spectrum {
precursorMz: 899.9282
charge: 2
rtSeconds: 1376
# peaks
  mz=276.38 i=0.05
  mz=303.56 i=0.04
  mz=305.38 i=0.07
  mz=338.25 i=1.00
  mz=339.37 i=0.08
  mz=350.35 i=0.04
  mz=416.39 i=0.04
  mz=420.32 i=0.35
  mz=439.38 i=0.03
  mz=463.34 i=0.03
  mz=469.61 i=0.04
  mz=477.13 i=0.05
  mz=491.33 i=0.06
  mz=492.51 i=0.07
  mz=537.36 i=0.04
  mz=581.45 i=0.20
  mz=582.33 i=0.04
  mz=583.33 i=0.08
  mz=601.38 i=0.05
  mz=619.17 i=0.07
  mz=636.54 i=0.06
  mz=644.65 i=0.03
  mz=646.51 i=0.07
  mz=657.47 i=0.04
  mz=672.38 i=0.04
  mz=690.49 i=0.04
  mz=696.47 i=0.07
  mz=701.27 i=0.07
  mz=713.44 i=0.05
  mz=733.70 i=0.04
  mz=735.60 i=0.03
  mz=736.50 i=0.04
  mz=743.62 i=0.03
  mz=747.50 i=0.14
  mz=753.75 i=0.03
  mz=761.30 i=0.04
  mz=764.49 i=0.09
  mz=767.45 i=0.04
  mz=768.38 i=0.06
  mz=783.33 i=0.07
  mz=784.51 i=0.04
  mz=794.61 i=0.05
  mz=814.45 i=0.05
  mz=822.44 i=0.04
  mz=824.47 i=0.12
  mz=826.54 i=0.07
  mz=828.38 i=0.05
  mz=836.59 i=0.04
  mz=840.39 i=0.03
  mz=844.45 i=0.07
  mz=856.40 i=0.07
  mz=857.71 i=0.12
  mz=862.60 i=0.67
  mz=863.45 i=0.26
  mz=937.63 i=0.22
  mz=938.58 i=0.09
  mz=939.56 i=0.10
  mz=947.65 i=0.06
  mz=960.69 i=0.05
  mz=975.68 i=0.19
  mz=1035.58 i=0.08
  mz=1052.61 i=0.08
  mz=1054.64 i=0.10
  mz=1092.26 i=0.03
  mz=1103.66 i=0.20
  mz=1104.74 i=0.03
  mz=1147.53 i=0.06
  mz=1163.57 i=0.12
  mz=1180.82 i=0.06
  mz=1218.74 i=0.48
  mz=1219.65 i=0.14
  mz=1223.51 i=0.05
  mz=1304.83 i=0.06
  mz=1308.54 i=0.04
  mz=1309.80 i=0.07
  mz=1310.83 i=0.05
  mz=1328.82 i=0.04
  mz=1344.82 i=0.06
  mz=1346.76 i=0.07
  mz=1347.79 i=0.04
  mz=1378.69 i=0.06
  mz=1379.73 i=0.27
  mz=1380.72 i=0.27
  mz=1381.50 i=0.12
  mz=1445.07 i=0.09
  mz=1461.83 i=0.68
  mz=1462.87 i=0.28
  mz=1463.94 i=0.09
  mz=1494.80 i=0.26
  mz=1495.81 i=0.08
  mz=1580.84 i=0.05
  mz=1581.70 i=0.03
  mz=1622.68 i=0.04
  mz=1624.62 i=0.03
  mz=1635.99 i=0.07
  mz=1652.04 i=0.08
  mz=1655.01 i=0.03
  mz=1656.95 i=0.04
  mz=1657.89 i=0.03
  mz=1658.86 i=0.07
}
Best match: [iTRAQ8plex]-DAQQDLQDQDYR, firm
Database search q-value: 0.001
Source protein: RNA binding motif protein 6 (Rbm6, A0A8I6A326)
Peaks accounted for: 338.25 is y2; 420.32 is b1; 463.34 is a2; 491.33 is b2; 581.45 is y4; 582.33 is y4 13C; 601.38 is b3-18; 690.49 is y11^2; 696.47 is y5; 747.50 is b4; 824.47 is y6; 844.45 is b5-18; 862.60 is b5; 863.45 is b5 13C; 937.63 is y7; 938.58 is y7 13C; 947.65 is a6; 975.68 is b6; 1035.58 is y8-17; 1052.61 is y8; 1103.66 is b7; 1104.74 is b7 13C; 1163.57 is y9-17; 1218.74 is b8; 1219.65 is b8 13C; 1328.82 is b9-18; 1346.76 is b9; 1347.79 is b9 13C; 1379.73 is y11; 1380.72 is y11 13C; 1461.83 is b10; 1462.87 is b10 13C

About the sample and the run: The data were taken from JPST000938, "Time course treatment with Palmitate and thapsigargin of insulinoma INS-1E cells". Species of origin: Rattus rattus. Sample conditions: material: INS-1E insulinoma cells; strain: INS-1E. Protease for the digest: trypsin. Fragmentation was carried out by CID, with LTQ Orbitrap Velos as the instrument. The fragment scans are low resolution (about ±0.5 m/z).